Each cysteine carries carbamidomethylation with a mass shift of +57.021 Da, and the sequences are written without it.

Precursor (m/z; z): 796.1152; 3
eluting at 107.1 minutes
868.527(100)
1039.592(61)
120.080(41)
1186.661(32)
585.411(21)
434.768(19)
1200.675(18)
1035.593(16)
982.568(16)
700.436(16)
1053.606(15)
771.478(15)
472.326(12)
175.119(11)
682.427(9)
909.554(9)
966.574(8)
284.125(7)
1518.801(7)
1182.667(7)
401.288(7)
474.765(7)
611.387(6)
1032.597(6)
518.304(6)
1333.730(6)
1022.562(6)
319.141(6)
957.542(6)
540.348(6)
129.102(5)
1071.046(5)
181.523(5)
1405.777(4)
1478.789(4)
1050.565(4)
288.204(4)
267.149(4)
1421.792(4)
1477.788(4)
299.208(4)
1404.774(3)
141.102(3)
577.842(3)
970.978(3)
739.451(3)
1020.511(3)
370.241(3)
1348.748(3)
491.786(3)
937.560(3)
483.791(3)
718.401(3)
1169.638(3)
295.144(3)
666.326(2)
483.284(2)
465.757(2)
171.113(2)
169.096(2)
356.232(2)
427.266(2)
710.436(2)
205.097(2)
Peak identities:
- 868.527: y8
- 1039.592: y10
- 120.080: F immonium
- 1186.661: y11
- 585.411: y5
- 434.768: y8++
- 1200.675: b14
- 1035.593: b13-H2O
- 982.568: y9
- 700.436: y6
- 1053.606: b13
- 771.478: y7
- 472.326: y4
- 175.119: y1
- 682.427: b8
- 909.554: b11
- 966.574: b12
- 284.125: PAD internal
- 1518.801: b17
- 1182.667: b14-H2O
- 401.288: y3
- 611.387: b7
- 518.304: b13-H2O++
- 1333.730: y12
- 1022.562: y10-NH3
- 319.141: FGN internal
- 540.348: b6
- 1405.777: b16 isotope
- 1478.789: y14 isotope
- 288.204: y2
- 267.149: FF-CO internal
- 1477.788: y14
- 299.208: b3
- 1404.774: b16
- 141.102: b3-H2O++
- 739.451: b9
- 370.241: b4
- 491.786: y9++
- 483.791: b12++
- 1169.638: y11-NH3
- 295.144: FF internal
- 171.113: AV internal
- 169.096: PA internal
- 427.266: b5
- 205.097: FG internal
Plausible peptides:
  KAVAGLAAGGLGSFFGNPADLALIR, near certain
Mods: none
Monoisotopic mass: 2385.3169 Da
Precursor error: +2.9 ppm
Bonds covered: 21 of 24
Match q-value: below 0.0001
Observed mass: 2385.324 Da
Order not fixed by the main ion series: K1-V3, G10-L11

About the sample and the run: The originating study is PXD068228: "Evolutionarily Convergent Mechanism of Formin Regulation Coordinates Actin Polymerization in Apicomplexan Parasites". The sample derives from Toxoplasma gondii ME49. The sample: strain: ME49; extract: in-gel tryptic digest. The digestion used trypsin. The experiment used Orbitrap Eclipse as its mass spectrometer.